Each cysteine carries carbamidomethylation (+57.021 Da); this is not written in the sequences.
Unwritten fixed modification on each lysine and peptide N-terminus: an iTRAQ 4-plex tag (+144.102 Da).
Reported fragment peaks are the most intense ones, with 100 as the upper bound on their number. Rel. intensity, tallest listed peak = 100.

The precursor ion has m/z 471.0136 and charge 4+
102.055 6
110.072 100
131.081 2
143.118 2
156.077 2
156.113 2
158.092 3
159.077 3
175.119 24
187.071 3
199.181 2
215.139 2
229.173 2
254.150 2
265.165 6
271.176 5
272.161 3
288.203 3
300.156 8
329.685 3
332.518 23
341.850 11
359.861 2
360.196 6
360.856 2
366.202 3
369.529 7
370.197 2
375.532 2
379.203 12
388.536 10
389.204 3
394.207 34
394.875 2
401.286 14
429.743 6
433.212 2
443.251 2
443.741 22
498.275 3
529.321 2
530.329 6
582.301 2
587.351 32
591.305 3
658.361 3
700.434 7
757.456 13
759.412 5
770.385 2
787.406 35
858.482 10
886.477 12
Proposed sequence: LRDEEVHTGLGELLR (prob. 0.99)
Mods: only the fixed ones | Theoretical neutral mass: 1880.0238 Da | Mass error: +0.8 ppm | Intensity explained: 80% | Bonds covered: 12 of 14 | Protein: Serpin H1 (Serpinh1, P19324) | Location: 101-115
Peak identities:
175.119	y1
288.203	y2
401.286	y3
530.329	y4
587.351	y5
700.434	y6
757.456	y7
529.321	b3
265.165	b3 2+
658.361	b4
329.685	b4 2+
787.406	b5
394.207	b5 2+
886.477	b6
443.741	b6 2+
341.850	b7 3+
375.532	b8 3+
591.305	b9 2+
158.092	y1-NH3
271.176	y2-NH3
770.385	b5-NH3
582.301	b9-H2O 2+
759.412	a5
858.482	a6
131.081	internal TG-CO
159.077	internal TG
187.071	internal GE
254.150	internal TGL-H2O
272.161	internal TGL
300.156	internal LGE
102.055	Imm-E
110.072	Imm-H

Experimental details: Taxon: Mus musculus. Recorded for this sample: material: primary astrocytes; extract: singly phosphorylated peptides; fraction: 2. Peptides were generated by digestion with trypsin. For these measurements the instrument was Q Exactive.